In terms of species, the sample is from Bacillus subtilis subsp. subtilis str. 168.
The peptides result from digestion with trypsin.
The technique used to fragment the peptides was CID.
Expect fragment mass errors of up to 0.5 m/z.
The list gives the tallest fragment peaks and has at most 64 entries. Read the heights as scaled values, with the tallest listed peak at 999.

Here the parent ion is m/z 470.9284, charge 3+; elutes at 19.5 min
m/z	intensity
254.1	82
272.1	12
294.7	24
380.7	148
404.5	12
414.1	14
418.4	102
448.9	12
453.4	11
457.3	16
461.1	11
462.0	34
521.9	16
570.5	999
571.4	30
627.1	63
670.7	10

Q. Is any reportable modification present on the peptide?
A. None to report.

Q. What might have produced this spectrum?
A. {"ASIPELPDERRK": "99%"}

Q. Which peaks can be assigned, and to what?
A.
294.7,y4^2
570.5,y9^2
380.7,y9^3
627.1,y10^2 +I
418.4,y10^3
254.1,b3-H2O